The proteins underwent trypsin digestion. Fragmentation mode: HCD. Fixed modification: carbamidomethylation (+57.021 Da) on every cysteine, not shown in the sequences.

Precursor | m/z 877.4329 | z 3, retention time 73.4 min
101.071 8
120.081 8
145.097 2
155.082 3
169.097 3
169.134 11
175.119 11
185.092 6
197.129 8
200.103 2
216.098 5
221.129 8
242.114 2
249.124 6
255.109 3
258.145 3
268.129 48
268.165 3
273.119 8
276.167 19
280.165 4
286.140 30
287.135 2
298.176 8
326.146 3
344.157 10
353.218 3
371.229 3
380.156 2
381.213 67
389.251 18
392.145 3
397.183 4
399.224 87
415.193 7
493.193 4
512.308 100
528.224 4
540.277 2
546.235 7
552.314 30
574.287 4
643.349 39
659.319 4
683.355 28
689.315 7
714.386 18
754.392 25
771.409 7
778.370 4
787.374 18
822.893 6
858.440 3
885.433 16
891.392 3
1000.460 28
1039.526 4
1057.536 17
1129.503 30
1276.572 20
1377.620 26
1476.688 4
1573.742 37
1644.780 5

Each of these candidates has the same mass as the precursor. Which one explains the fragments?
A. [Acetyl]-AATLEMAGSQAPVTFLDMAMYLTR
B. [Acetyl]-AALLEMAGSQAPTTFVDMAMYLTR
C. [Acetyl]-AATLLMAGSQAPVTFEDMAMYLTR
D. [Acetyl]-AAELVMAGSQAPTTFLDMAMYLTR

[Acetyl]-AATLLMAGSQAPVTFEDMAMYLTR, option C.

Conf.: 99%
Peak identities:
- 512.308: b5
- 399.224: b4
- 381.213: b4-H2O
- 268.129: b3-H2O
- 643.349: b6
- 1573.742: y13
- 286.140: b3
- 552.314: y4
- 1129.503: y9
- 1000.460: y8
- 683.355: y5
- 1377.620: y11
- 754.392: y6
- 1276.572: y10
- 276.167: y2
- 389.251: y3
- 787.374: y13 2+
- 714.386: b7
- 1057.536: b11
- 885.433: y7
- 169.134: internal PV-CO
- 175.119: y1
- 344.157: internal AGSQ
- 273.119: internal GSQ
- 298.176: internal PVT
- 101.071: imm(Q)
- 197.129: internal PV
- 221.129: internal TF-CO
- 120.081: imm(F)
- 689.315: y11 2+
- 771.409: b8
- 185.092: b2
- 249.124: internal TF
- 822.893: y14 2+
- 216.098: internal SQ
- 1644.780: y14
- 493.193: internal TFED
- 280.165: internal PVT-H2O
- 778.370: y13-H2O 2+
- 574.287: internal PVTFE
- 1476.688: y12
- 1039.526: b11-H2O
- 858.440: b9
- 392.145: internal FED
- 268.165: internal APV
- 255.109: internal GSQ-H2O
- 258.145: a3
- 169.097: internal AP
- 371.229: a4
- 287.135: internal SQA
- 200.103: internal QA